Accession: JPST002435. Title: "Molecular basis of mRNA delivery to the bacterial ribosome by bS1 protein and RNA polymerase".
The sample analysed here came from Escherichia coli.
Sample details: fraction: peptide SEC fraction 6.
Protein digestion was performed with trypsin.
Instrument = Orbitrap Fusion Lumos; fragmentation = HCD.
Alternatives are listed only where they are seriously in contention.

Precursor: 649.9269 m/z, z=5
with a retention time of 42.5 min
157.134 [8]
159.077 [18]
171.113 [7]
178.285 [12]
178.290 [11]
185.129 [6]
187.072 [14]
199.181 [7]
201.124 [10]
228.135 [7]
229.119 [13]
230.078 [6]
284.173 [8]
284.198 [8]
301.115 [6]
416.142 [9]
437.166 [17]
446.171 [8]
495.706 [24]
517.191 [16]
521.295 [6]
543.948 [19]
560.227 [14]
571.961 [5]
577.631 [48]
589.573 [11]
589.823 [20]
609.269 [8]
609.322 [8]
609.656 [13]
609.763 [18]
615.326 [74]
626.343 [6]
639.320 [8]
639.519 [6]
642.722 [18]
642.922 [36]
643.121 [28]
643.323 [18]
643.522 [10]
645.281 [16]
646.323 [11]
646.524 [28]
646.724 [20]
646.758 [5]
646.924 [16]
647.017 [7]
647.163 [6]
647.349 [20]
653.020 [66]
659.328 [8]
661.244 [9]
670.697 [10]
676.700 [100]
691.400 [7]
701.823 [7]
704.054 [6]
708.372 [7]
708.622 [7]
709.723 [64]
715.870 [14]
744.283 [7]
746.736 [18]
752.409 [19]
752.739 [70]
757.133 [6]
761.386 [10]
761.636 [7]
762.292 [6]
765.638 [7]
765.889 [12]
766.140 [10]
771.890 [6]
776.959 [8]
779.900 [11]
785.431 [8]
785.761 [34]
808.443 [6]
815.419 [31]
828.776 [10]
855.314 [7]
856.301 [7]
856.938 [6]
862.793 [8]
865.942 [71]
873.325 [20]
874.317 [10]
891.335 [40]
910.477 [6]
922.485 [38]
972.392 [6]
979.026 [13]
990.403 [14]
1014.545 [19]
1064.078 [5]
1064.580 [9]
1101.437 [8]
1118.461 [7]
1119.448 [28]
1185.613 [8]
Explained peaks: [(284.173, "y2"), (659.328, "y11(2+)"), (715.870, "y12(2+)"), (779.900, "y13(2+)"), (815.419, "y14(2+)"), (543.948, "y14(3+)"), (865.942, "y15(2+)"), (577.631, "y15(3+)"), (922.485, "y16(2+)"), (615.326, "y16(3+)"), (979.026, "y17(2+)"), (653.020, "y17(3+)"), (1014.545, "y18(2+)"), (676.700, "y18(3+)"), (1064.078, "y19(2+)"), (709.723, "y19(3+)"), (752.739, "y20(3+)"), (785.761, "y21(3+)"), (828.776, "y22(3+)"), (910.477, "y25(3+)"), (187.072, "b2"), (301.115, "b3"), (416.142, "b4"), (517.191, "b5"), (661.244, "b7"), (762.292, "b8"), (891.335, "b9"), (990.403, "b10"), (1119.448, "b11"), (856.938, "y15-18(2+)"), (744.283, "b8-18"), (873.325, "b9-18"), (874.317, "b9-17"), (972.392, "b10-18"), (1101.437, "b11-18"), (159.077, "a2"), (646.323, "p-18(5+)"), (646.524, "p-17(5+)"), (157.134, "internal AL-28"), (171.113, "internal VA"), (185.129, "internal AL"), (201.124, "internal EV-28"), (228.135, "internal IN"), (229.119, "internal EV"), (230.078, "internal ND"), (284.198, "internal VAL"), (646.724, "p-17(5+) 13C"), (646.924, "p-17(5+) 13C2"), (1064.580, "y19(2+) 13C")]
Potential peptides:
1) DANDTGSTEVQ(deam)VALLTAQINHLQGHFAEHK (65%)
2) DANDTGSTEVQVALLTAQINHLQGHFAEHK selected as M+1 (35%)
From protein: Small ribosomal subunit protein uS15 (rpsO, Q8X9M2)
Residues: 18-47
Measured neutral mass: 3244.598 Da